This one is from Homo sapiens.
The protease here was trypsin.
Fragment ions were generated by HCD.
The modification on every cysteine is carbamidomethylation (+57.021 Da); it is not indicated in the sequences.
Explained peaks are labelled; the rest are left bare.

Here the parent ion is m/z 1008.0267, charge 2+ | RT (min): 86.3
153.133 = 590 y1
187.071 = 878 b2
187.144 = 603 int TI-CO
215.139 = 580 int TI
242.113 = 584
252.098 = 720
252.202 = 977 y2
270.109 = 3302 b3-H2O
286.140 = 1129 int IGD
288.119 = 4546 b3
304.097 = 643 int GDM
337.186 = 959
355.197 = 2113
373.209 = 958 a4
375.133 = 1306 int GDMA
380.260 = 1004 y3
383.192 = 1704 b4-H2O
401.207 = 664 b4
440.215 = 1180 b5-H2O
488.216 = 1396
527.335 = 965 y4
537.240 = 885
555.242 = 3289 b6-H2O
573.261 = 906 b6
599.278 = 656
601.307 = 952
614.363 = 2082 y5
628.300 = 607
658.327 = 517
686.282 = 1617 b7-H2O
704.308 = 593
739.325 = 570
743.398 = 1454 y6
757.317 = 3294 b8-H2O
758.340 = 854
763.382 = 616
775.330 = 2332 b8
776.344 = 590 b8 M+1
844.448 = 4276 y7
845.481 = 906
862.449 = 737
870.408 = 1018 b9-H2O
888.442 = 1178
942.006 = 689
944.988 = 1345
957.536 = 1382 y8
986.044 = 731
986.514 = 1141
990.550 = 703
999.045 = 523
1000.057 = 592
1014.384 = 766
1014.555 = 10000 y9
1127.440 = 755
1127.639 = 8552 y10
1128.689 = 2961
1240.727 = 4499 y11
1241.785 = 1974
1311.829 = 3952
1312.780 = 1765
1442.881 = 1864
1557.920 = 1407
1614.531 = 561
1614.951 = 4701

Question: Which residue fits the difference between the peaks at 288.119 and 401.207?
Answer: Spacing 113.088 -> leucine or isoleucine (L/I), residue mass 113.084.

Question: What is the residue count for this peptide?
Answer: 19 residues.

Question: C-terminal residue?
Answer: K = lysine.

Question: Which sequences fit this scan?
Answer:
1. EGTIGDMAILGITESFQVK[+6.0201] | 99%

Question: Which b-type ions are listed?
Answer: b2, b3, b4, b6 and b8.

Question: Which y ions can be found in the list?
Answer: y1, y2, y3, y4, y5, y6, y7, y8, y9, y10 and y11.